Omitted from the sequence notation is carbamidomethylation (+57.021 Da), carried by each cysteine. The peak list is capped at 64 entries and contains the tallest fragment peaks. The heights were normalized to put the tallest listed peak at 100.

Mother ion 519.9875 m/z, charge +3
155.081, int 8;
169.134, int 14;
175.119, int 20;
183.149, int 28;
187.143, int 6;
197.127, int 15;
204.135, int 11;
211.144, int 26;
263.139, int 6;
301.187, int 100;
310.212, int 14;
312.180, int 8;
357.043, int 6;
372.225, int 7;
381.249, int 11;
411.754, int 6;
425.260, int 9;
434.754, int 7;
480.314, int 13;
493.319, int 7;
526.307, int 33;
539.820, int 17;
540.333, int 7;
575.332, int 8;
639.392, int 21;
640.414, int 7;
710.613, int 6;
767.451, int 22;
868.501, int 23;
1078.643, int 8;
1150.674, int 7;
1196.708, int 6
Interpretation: VPLVAPLTGAITLHR
ID confidence: firm, 99%
Modified residues: none
Formula: C72H124N20O18
Theoretical neutral mass: 1556.9402 Da
Error: +0.3 ppm
Intensity explained: 61%
Protein match: Branched-chain amino acid ABC transporter, periplasmic component (Rmet_5877, Q1LAU0)
Position in protein: 126-140
Order not shown by the fragments: V1-P2, P6-L7, G9-A10
Assignments: a2 169.134, y1 175.119, int. PL-CO 183.149, b2 197.127, int. PL 211.144, b3 310.212, y2 312.180, int. PLVA 381.249, y3 425.260, y8^2+ 434.754, b5 480.314, y4 526.307, y10^2+ 539.820, y11^2+ 575.332, y5 639.392, y7 767.451, y8 868.501, y10 1078.643

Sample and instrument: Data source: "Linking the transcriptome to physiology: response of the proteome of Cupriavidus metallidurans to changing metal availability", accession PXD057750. Species: Cupriavidus metallidurans CH34. Sample conditions: medium: Tris-buffered mineral salt medium with sodium gluconate. Protease used: trypsin. Instrument: Orbitrap Exploris 480, HCD.